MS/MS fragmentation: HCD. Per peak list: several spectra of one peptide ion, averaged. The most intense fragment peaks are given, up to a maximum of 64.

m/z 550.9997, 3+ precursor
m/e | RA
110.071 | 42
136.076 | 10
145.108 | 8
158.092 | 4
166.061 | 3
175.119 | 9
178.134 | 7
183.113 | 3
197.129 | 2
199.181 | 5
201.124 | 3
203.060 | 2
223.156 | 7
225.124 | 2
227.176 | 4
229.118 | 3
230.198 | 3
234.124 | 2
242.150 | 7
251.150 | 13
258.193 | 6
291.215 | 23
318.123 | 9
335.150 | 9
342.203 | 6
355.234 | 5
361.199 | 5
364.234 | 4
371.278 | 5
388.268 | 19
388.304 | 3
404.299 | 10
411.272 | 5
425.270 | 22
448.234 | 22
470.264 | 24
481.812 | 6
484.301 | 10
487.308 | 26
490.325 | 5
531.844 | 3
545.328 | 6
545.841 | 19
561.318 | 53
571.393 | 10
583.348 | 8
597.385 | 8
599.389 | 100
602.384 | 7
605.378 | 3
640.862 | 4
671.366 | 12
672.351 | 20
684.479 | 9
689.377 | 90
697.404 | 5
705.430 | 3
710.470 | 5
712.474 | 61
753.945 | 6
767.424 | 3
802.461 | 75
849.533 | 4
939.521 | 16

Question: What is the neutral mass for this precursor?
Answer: 1649.977 Da, calculated as (m/z − 1.00728) × 3.

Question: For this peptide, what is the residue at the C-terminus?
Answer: Arginine, symbol R.

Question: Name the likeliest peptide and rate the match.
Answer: [iTRAQ4plex]-LLDLLHLQLIC[Carbamidomethyl]R (prob. 0.99)

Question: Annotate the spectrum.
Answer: y1 (175.119), y2 (335.150), y3 (448.234), y4 (561.318), y5 (689.377), y6 (802.461), y7 (939.521), y7^2 (470.264), y9^2 (583.348), y10^2 (640.862), y11^2 (697.404), b1 (258.193), b2 (371.278), b4 (599.389), b5 (712.474), b6 (849.533), b6^2 (425.270), b7^2 (481.812), b8^2 (545.841), b9^2 (602.384), y1-NH3 (158.092), y2-NH3 (318.123), y5-NH3 (672.351), a1 (230.198), a4 (571.393), a5 (684.479), p-NH3^3 (545.328), int(LL-CO) (199.181), int(LD-CO) (201.124), int(LH-CO) (223.156), int(LL) (227.176), int(LD) (229.118), int(LQ) (242.150), int(LH) (251.150), int(LDL) (342.203), int(LQL) (355.234), int(LLH) (364.234), immonium H (110.071), cleaved tag (145.108)